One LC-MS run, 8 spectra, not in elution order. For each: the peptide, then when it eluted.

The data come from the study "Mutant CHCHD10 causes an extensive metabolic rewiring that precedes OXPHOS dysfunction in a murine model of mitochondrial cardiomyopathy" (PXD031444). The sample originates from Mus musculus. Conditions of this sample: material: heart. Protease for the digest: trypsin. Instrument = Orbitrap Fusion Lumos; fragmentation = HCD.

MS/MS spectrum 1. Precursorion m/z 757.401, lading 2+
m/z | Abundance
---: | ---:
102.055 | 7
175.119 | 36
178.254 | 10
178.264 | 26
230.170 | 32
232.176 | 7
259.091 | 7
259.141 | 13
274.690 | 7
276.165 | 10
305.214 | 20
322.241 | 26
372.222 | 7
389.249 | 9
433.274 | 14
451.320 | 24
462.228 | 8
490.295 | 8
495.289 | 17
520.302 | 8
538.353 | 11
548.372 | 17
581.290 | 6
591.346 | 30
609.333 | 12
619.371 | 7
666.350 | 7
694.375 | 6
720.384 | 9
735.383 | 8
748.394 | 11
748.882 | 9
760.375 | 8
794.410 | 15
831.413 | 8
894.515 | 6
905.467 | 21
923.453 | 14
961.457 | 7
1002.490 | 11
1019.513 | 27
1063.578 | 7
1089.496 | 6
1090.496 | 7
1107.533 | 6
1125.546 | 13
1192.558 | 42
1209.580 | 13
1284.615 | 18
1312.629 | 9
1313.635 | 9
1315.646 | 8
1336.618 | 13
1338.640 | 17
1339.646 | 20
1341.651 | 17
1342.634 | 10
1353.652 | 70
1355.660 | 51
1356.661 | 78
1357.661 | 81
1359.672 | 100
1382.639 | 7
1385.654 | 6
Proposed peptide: (tmtpro)-W(kyn)NGQETTLTR (prob. 90%)
Peaks accounted for:
- 175.119: y1
- 591.346: y5
- 1019.513: y9
- 905.467: y8
- 305.214: tag ion
- 495.289: b1
- 794.410: b4
- 923.453: b5
- 1125.546: b7
- 259.141: y2-NH3
- 609.333: b2
- 748.394: p-H2O^2
- 1002.490: y9-NH3
- 276.165: y2
- 720.384: y6
- 748.882: p-NH3^2
- 389.249: y3
- 831.413: y7-NH3
- 490.295: y4
- 372.222: y3-NH3
- 666.350: b3
- 102.055: imm(E)
- 1107.533: b7-H2O
tR = 33.1 min

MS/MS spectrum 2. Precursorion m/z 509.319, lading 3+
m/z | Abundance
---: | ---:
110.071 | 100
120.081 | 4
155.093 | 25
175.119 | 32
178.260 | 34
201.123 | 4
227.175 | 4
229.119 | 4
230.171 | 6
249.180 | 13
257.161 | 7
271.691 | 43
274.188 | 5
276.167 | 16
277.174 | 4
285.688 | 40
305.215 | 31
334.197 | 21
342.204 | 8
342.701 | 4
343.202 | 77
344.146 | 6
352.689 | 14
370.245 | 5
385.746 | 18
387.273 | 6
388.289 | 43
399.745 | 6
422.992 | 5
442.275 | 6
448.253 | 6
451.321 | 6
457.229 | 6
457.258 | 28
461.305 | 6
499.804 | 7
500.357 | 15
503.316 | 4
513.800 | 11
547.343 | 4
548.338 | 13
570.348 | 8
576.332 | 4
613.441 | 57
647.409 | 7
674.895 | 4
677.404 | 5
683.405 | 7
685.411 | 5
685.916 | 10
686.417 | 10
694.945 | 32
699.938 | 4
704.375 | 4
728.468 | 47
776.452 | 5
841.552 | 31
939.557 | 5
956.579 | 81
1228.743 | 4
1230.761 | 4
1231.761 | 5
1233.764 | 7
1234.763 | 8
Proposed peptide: HK(tmtpro)DIDILIVR (prob. 99%)
Peaks accounted for:
- 110.071: imm(H)
- 956.579: y8
- 343.202: b3^2
- 613.441: y5
- 728.468: y6
- 285.688: b2^2
- 175.119: y1
- 694.945: y9^2
- 305.215: tag ion
- 841.552: y7
- 457.258: b5^2
- 334.197: b3-H2O^2
- 500.357: y4
- 548.338: internal-K(tmtpro)D
- 513.800: b6^2
- 342.204: internal-IDI
- 257.161: y2-NH3
- 387.273: y3
- 399.745: b4^2
- 344.146: internal-DID
- 457.229: internal-DIDI
- 448.253: b5-H2O^2
- 776.452: internal-K(tmtpro)DID
- 370.245: y3-NH3
- 274.188: y2
- 939.557: y8-NH3
- 201.123: internal-DI-CO
- 229.119: internal-DI
- 277.174: b2-NH3^2
- 227.175: internal-IL
- 503.316: p-H2O^3
tR = 49.1 min

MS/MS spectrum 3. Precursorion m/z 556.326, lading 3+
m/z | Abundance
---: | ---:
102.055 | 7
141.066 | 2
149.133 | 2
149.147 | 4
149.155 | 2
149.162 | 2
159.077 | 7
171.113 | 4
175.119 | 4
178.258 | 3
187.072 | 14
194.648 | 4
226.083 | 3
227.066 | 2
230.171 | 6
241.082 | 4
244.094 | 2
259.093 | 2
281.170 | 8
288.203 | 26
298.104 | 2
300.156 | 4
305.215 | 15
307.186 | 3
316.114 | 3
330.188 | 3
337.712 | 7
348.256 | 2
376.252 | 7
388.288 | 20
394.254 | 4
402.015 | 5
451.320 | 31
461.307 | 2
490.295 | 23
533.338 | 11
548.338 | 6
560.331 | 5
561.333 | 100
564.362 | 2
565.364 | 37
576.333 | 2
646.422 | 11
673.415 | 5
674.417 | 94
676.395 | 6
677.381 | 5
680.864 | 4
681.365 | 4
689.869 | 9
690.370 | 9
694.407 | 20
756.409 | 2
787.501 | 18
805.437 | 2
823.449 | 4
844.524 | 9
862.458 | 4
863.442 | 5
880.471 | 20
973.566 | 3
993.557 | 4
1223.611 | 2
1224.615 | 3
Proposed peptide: (tmtpro)-ANALLGEENK(tmtpro) (prob. 99%)
Peaks accounted for:
- 561.333: b3
- 674.417: b4
- 565.364: y2
- 451.320: y1
- 490.295: b2
- 694.407: y3
- 880.471: y5
- 787.501: b5
- 305.215: tag ion
- 187.072: internal-GE
- 533.338: a3
- 646.422: a4
- 844.524: b6
- 376.252: b1
- 102.055: imm(E)
- 159.077: internal-GE-CO
- 548.338: y2-NH3
- 676.395: y3-H2O
- 863.442: y5-NH3
- 677.381: y3-NH3
- 823.449: y4
- 241.082: internal-EE-H2O
- 300.156: internal-LGE
- 171.113: internal-LG
- 993.557: y6
- 862.458: y5-H2O
- 973.566: b7
- 226.083: internal-EN-H2O
- 316.114: internal-GEE
- 259.093: internal-EE
- 298.104: internal-GEE-H2O
- 348.256: a1
- 244.094: internal-EN
- 805.437: y4-H2O
tR = 48.8 min

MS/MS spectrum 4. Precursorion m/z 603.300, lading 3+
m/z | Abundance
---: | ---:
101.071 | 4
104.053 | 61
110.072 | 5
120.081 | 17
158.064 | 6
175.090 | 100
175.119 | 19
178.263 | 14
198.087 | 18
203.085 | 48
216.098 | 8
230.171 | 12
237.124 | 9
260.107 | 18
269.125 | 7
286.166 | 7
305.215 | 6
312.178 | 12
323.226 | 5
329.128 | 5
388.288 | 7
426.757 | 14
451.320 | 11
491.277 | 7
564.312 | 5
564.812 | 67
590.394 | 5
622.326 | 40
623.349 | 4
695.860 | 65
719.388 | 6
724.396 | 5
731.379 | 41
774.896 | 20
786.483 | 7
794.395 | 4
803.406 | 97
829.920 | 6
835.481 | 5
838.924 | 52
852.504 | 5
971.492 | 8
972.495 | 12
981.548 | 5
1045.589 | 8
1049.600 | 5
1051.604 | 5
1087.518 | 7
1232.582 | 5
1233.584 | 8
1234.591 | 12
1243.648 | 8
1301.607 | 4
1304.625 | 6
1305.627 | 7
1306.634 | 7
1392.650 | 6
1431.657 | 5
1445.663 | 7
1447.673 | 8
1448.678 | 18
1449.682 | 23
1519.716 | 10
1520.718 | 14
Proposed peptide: MAGSAFDFENMK(tmtpro)R (prob. 99%)
Peaks accounted for:
- 175.090: a2
- 803.406: y11^2
- 564.812: y6^2
- 695.860: y8^2
- 104.053: imm(M)
- 838.924: y12^2
- 203.085: b2
- 731.379: y9^2
- 622.326: y7^2
- 774.896: y10^2
- 175.119: y1
- 260.107: b3
- 198.087: internal-AGS-H2O
- 120.081: imm(F)
- 426.757: y4^2
- 216.098: internal-AGS
- 1243.648: y7
- 491.277: y5^2
- 305.215: tag ion
- 829.920: y12-H2O^2
- 329.128: b4-H2O
- 852.504: y4
- 590.394: y2-NH3
- 981.548: y5
- 835.481: y4-NH3
- 794.395: y11-H2O^2
tR = 53.6 min

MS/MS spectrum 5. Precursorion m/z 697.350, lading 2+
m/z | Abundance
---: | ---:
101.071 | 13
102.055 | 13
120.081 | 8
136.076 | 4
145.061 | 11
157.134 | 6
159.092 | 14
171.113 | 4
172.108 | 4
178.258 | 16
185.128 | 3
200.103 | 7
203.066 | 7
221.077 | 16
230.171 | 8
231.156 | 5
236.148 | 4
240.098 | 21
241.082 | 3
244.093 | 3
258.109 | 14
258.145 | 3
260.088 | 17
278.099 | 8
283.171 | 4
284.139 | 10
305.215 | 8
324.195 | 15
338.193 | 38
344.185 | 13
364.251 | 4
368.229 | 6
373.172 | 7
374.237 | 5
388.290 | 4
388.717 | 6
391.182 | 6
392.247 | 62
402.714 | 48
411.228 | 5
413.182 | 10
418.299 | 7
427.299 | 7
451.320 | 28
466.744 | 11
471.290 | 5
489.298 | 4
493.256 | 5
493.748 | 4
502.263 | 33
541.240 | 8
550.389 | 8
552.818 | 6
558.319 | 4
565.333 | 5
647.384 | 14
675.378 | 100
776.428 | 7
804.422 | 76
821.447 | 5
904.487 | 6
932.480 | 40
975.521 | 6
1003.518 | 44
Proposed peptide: (tmtpro)-SPWEQAIGSD (prob. 99%)
Peaks accounted for:
- 675.378: b3
- 804.422: b4
- 392.247: b1
- 1003.518: b6
- 932.480: b5
- 240.098: internal-EQ-H2O
- 260.088: y3-H2O
- 221.077: y2
- 258.109: internal-EQ
- 159.092: imm(W)
- 647.384: a3
- 102.055: imm(E)
- 101.071: imm(Q)
- 145.061: internal-GS
- 413.182: internal-PWE
- 284.139: internal-PW
- 278.099: y3
- 305.215: tag ion
- 541.240: internal-PWEQ
- 203.066: y2-H2O
- 200.103: internal-QA
- 776.428: a4
- 373.172: y4-H2O
- 391.182: y4
- 975.521: a6
- 157.134: internal-AI-CO
- 904.487: a5
- 471.290: b2-H2O
- 489.298: b2
- 171.113: internal-IG
- 172.108: internal-QA-CO
- 364.251: a1
- 258.145: internal-IGS
- 185.128: internal-AI
tR = 60.6 min

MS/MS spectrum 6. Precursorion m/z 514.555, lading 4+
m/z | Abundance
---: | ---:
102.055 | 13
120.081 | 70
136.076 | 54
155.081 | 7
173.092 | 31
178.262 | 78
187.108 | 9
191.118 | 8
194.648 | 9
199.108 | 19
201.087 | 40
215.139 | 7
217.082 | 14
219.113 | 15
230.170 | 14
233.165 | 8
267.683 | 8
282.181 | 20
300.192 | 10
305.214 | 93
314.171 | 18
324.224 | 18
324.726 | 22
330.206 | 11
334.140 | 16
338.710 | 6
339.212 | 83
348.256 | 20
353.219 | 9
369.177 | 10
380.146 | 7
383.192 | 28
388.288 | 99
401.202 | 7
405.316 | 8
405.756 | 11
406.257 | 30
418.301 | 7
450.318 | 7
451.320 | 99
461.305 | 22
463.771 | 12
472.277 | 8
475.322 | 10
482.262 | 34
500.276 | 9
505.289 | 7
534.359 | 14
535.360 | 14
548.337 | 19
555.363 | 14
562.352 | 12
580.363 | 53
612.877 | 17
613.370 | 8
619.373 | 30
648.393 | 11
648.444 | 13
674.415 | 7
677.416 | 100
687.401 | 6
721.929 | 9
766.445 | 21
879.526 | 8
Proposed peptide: AELSVIFADK(tmtpro)PEK(tmtpro) (prob. 99%)
Peaks accounted for:
- 677.416: y3
- 451.320: y1
- 305.214: tag ion
- 339.212: y3^2
- 120.081: imm(F)
- 580.363: y2
- 201.087: b2
- 482.262: b5-H2O
- 173.092: a2
- 619.373: internal-ADK(tmtpro)
- 383.192: b4-H2O
- 766.445: internal-FADK(tmtpro)
- 282.181: internal-LSV-H2O
- 548.337: internal-DK(tmtpro)
- 314.171: b3
- 612.877: y5^2
- 334.140: internal-FAD
- 219.113: internal-FA
- 555.363: y4^2
- 102.055: imm(E)
- 562.352: y2-H2O
- 330.206: y3-H2O^2
- 648.393: y6^2
- 300.192: internal-LSV
- 500.276: b5
- 187.108: internal-SV
- 721.929: y7^2
- 472.277: a5
- 191.118: internal-FA-CO
- 401.202: b4
tR = 63.2 min

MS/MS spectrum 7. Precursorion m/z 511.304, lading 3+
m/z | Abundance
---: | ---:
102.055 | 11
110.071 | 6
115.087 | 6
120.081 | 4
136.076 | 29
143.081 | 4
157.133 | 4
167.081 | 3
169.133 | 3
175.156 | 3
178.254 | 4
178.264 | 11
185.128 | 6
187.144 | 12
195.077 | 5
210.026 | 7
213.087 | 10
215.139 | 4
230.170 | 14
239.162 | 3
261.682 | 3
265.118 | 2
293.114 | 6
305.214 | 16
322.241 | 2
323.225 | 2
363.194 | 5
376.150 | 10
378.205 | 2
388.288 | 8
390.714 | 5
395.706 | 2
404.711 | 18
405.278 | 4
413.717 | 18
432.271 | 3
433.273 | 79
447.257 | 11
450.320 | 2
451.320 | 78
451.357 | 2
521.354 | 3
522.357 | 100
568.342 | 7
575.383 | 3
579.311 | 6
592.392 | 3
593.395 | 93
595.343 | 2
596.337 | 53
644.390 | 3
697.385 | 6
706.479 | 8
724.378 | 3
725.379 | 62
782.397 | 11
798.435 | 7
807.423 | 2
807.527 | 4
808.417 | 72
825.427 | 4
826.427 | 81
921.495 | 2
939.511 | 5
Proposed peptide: (tmtpro)-QYETIAAK(tmtpro) (prob. 99%)
Peaks accounted for:
- 522.357: y2
- 593.395: y3
- 826.427: b4
- 433.273: b1
- 451.320: y1
- 808.417: b4-H2O
- 725.379: b3
- 596.337: b2
- 136.076: imm(Y)
- 305.214: tag ion
- 187.144: internal-TI-CO
- 102.055: imm(E)
- 706.479: y4
- 798.435: a4
- 568.342: a2
- 697.385: a3
- 115.087: internal-AA-CO
- 293.114: internal-YE
- 579.311: b2-NH3
- 185.128: internal-IA
- 939.511: b5
- 405.278: a1
- 215.139: internal-TI
- 143.081: internal-AA
- 157.133: internal-IA-CO
- 807.527: y5
- 261.682: y2^2
- 575.383: y3-H2O
- 921.495: b5-H2O
- 265.118: internal-YE-CO
tR = 40.2 min

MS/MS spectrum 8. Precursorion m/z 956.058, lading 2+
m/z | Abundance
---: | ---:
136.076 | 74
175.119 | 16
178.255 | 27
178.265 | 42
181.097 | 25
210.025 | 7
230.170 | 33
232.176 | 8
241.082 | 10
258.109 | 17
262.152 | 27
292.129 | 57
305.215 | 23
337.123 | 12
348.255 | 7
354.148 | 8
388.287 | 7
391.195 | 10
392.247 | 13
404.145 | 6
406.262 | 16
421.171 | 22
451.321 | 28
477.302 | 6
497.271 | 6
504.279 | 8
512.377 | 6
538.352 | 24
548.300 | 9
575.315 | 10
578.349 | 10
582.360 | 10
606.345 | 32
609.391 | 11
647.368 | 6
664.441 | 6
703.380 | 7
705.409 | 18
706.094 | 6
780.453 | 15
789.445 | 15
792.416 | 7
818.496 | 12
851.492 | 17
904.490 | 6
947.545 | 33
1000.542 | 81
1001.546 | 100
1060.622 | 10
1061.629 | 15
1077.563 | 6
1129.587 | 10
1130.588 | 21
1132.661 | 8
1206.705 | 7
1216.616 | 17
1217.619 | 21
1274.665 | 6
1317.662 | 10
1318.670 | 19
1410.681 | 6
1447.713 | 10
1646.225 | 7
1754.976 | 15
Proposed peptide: (tmtpro)-TAEVLELAGNASK(tmtpro) (prob. 99%)
Peaks accounted for:
- 947.545: b6
- 606.345: b3
- 451.321: y1
- 538.352: y2
- 305.215: tag ion
- 705.409: b4
- 851.492: y6
- 406.262: b1
- 780.453: y5
- 818.496: b5
- 609.391: y3
- 578.349: a3
- 1060.622: b7
- 1206.705: y9
- 477.302: b2
tR = 67.4 min